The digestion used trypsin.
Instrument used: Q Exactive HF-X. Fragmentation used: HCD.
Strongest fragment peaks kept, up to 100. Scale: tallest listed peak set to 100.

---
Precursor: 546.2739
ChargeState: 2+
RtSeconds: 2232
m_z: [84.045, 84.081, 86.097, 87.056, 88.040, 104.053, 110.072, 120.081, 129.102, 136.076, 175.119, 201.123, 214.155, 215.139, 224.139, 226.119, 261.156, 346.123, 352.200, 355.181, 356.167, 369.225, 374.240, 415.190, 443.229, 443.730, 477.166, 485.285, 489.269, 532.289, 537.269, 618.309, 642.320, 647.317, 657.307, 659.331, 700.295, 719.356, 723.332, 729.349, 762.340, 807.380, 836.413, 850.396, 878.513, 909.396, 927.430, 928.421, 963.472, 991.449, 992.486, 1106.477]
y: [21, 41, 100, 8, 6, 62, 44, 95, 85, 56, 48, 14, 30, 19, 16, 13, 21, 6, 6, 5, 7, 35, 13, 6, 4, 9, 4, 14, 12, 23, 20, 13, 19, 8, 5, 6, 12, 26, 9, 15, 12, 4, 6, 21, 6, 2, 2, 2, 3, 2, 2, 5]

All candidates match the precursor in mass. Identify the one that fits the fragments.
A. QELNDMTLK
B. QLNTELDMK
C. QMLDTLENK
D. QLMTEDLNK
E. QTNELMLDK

The answer is QLMTEDLNK, option D.

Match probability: 99%
Fragment annotation:
261.156 → y2
374.240 → y3
489.269 → y4
618.309 → y5
719.356 → y6
850.396 → y7
963.472 → y8
129.102 → y1-H2O
224.139 → b2-H2O
355.181 → b3-H2O
356.167 → b3-NH3
700.295 → b6-H2O
927.430 → b8-H2O
214.155 → a2
537.269 → parent-H2O++
346.123 → int TED
477.166 → int MTED
84.045 → imm E-H2O
84.081 → imm K-NH3
86.097 → imm L/I
87.056 → imm N
88.040 → imm D
104.053 → imm M